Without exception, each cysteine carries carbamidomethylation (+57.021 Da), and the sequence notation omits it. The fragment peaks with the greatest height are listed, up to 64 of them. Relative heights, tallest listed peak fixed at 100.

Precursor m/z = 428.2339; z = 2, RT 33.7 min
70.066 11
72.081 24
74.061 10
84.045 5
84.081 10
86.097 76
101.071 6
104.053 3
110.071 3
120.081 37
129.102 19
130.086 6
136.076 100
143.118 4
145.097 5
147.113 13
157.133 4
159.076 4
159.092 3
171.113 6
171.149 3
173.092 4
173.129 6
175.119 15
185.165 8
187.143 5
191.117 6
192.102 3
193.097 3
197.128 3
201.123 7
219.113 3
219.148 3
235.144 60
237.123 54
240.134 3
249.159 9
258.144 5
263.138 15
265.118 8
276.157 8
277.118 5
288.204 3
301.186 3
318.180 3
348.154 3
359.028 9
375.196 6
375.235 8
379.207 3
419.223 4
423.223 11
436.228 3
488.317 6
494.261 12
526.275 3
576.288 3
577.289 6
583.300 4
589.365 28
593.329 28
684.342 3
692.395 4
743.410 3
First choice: YVVAFEK
Match probability: 99%
Next best: n/a
PTMs: none | Molecular formula: C42H62N8O11 | Mass error: -0.7 ppm | Explained intensity: 53% | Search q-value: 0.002 | Order taken from the database: none
Fragment ions: 136.076 imm. Y | 235.144 a2 | 120.081 imm. F | 593.329 y5 | 72.081 imm. V | 129.102 y1-18 | 263.138 b2 | 147.113 y1 | 494.261 y4 | 423.223 y3 | 84.081 imm. K-17 | 276.157 y2 | 191.117 internal AF-28 | 130.086 y1-17 | 171.113 internal VA | 258.144 y2-18 | 84.045 imm. E-18 | 277.118 internal FE | 419.223 precursor-18^2 | 143.118 internal VA-28 | 692.395 y6 | 348.154 internal AFE | 318.180 internal VAF | 219.113 internal AF

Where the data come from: Protease: trypsin.